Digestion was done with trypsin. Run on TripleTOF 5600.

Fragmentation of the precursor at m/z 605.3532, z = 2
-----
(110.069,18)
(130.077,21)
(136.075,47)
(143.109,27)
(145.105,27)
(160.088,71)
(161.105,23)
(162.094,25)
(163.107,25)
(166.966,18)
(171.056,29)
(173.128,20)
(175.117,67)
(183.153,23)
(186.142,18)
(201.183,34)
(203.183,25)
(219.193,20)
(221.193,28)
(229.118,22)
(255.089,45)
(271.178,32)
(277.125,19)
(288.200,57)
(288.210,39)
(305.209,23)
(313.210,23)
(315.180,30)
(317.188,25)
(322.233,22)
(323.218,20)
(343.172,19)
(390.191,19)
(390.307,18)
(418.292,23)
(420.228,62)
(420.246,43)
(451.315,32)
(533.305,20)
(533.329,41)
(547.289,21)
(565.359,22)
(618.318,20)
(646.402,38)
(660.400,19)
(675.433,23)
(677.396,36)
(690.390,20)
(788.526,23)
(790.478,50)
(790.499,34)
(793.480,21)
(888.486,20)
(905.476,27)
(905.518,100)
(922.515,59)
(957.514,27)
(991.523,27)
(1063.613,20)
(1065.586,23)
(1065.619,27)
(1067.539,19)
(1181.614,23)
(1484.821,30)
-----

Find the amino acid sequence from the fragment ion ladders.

At charge 2+, a precursor m/z of 605.3532 gives a neutral mass of 1208.692 Da.

y series, read from the C-terminus, starting from water plus a proton (19.018):
y1 175.117: +156.099 = R
y2 288.200: +113.083 = L/I
y? 677.396: +389.196 = an unread stretch
y? 790.478: +113.082 = L/I
Final y -> MH+: 419.22 = D with the terminal +304.21

b ions: N-terminus first, starting mass one proton (1.007):
b1 420.246: +419.239 = D with the terminal +304.21
b2 533.329: +113.083 = L/I
b3 646.402: +113.073 = L/I
b4 793.480: +147.078 = F
b5 922.515: +129.035 = E
The whole peptide (MH+ - H2O) lies 269.17 above the last b ion, matching a gap that fits L/I + R (order open)

[+304.2054]-DIIFELR matches; calculated mass 1208.707 Da. The ladders do not distinguish L from I.

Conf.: probable, 85%
Close rivals: [+304.2054]-DLLFEIR (outside chance, 5%)
Fragment assignments, assuming the first:
175.117  y1
922.515  b5
288.200  y2
790.478  y6
420.246  b1
533.329  b2
646.402  b3
677.396  y5
271.178  y2-NH3
305.209  whole tag
547.289  y4-NH3
793.480  b4